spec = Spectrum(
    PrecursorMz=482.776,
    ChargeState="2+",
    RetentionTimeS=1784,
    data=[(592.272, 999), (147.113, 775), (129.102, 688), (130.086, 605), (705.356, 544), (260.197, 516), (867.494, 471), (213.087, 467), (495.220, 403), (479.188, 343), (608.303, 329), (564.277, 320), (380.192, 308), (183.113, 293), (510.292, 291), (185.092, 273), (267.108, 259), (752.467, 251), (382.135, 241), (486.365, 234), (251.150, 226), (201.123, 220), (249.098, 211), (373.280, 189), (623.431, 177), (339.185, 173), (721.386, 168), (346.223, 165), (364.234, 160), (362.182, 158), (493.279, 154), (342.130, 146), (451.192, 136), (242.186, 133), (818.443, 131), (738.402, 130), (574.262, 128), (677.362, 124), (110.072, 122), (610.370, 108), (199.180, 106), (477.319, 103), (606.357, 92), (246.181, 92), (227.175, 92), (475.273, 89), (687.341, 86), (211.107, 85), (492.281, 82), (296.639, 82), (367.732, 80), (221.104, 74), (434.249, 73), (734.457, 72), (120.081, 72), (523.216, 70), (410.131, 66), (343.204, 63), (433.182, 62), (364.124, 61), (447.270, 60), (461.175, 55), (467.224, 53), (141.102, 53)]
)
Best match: PDEHLILK
Reliability: 99%
PTMs: none
Elemental formula: C44H73N11O13
Explained intensity: 77%
Backbone bonds with an ion: 7 of 7
Protein's organism: Homo sapiens
Order taken from the database: none
Labelled peaks: [(110.072, "imm H"), (129.102, "y1-18"), (130.086, "y1-17"), (147.113, "y1"), (185.092, "a2"), (199.180, "int(LI-28)"), (213.087, "b2"), (227.175, "int(LI)"), (242.186, "y2-18"), (249.098, "int(EH-18)"), (251.150, "int(HL)"), (260.197, "y2"), (267.108, "int(EH)"), (296.639, "b5^2"), (342.130, "b3"), (362.182, "int(EHL-18)"), (364.124, "int(DEH-18)"), (364.234, "int(HLI)"), (367.732, "y6-18^2"), (373.280, "y3"), (380.192, "int(EHL)"), (382.135, "int(DEH)"), (434.249, "y7^2"), (451.192, "a4"), (461.175, "b4-18"), (477.319, "int(HLIL)"), (479.188, "b4"), (486.365, "y4"), (493.279, "int(EHLI)"), (495.220, "int(DEHL)"), (564.277, "a5"), (574.262, "b5-18"), (592.272, "b5"), (677.362, "a6"), (687.341, "b6-18"), (705.356, "b6"), (734.457, "y6-18"), (752.467, "y6"), (818.443, "b7"), (867.494, "y7")]

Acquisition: Sampled organism(s): Homo sapiens. The fragments were produced by HCD.